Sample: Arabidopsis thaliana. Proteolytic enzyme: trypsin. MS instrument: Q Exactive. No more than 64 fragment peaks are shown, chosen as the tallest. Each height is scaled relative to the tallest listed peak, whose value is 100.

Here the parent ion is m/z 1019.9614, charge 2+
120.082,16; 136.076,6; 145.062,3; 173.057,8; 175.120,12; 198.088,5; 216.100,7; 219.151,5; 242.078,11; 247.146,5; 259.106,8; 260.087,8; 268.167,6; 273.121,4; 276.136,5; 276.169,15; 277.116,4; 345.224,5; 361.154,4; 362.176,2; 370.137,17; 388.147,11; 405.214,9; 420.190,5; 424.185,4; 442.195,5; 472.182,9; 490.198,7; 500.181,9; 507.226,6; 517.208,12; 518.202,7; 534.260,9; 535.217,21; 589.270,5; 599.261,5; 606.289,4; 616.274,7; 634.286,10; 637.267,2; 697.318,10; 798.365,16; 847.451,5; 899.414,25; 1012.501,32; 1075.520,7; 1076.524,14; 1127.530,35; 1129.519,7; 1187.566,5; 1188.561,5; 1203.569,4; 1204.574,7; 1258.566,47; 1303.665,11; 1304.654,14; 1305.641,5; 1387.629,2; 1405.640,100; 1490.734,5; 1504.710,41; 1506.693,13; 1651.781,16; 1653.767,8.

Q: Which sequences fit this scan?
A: DGSQFVFMDLTTYEETR, 99%

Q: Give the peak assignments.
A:
mz,ion
1405.64,y11
1258.57,y10
1504.71,y12
1127.53,y9
1012.50,y8
899.41,y7
535.22,b5
370.14,b4-H2O
798.37,y6
120.08,Imm-F
1651.78,y13
276.17,y2
175.12,y1
517.21,b5-H2O
242.08,b3-H2O
388.15,b4
697.32,y5
634.29,b6
534.26,y4
405.21,y3
173.06,b2
260.09,b3
216.10,internal SQ
616.27,b6-H2O
136.08,Imm-Y
507.23,a5
219.15,internal FV-CO
247.15,internal FV
276.14,internal QF
420.19,internal GSQF
198.09,internal SQ-H2O
606.29,a6
273.12,internal GSQ
145.06,a2
1387.63,y11-H2O

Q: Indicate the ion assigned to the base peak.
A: m/z 1405.640, ion y11, the last 11 residues (FMDLTTYEETR), charge 1+.

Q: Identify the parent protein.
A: Elongation factor P (EF-P) family protein (At3g08740, A0A654F590), residues 127 to 143 (other genes whose proteins hold it: 3).

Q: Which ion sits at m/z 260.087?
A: m/z 260.087 is identified as b3, representing the first 3 residues (DGS), charge 1+.

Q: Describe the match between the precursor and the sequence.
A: The error is +4.5 ppm, given a calculated m/z of 1019.9568.